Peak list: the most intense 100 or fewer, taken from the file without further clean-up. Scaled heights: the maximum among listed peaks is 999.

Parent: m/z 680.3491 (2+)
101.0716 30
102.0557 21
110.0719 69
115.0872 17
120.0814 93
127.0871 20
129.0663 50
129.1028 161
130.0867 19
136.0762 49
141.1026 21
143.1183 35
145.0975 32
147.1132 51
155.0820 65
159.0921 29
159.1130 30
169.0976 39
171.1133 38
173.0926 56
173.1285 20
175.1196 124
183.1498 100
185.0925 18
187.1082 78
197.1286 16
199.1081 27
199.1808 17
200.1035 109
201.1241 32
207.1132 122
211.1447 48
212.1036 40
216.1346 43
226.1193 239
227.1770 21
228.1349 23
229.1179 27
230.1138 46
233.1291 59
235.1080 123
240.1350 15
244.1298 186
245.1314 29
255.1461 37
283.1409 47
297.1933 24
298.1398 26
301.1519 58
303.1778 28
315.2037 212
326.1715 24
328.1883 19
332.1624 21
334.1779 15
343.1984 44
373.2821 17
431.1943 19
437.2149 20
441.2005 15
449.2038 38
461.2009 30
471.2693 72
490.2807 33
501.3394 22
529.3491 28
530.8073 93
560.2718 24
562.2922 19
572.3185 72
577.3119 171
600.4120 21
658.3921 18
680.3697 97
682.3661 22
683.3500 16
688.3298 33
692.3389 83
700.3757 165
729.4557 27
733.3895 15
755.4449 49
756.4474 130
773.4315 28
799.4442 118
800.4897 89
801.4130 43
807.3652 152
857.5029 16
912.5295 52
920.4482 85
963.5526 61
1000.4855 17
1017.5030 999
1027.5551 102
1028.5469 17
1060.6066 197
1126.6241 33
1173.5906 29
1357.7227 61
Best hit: VSGVPLDDSPFAR
Confidence in the match: near certain
Could also be: none
Elemental formula: C60H94N16O20 | Monoisotopic mass: 1358.6830 Da | Precursor error: +0.5 ppm | Share of listed intensity explained: 42% | Bond coverage: 9 of 12 | Protein match: Uncharacterized protein (SRIMR7_20945, A0ABY3Z531) | Protein positions: 179-191 | Protein's organism: Streptomyces rimosus | Measured neutral mass: 1358.684 Da | Stretches of unproven order: V1-S2, P10-A12
Labelled peaks: F immonium (120.0814) | a2 (159.1130) | b2-18 (169.0976) | y1 (175.1196) | b2 (187.1082) | a3 (216.1346) | b3-18 (226.1193) | b3 (244.1298) | b3 iso1 (245.1314) | a4 (315.2037) | int PLD (326.1715) | int SPF (332.1624) | b4 (343.1984) | int PLDD (441.2005) | y4 (490.2807) | y5 (577.3119) | y6 (692.3389) | y7 (807.3652) | y8 (920.4482) | y9-17 (1000.4855) | y9 (1017.5030) | y11 (1173.5906)

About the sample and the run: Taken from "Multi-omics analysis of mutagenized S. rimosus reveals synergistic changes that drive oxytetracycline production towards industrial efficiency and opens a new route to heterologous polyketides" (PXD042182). Biological source: Streptomyces rimosus subsp. rimosus. The sample: material: cells. Digestion enzyme: trypsin. Instrument used: Q Exactive HF. Charge deconvolution was applied to those fragments whose charge was readable.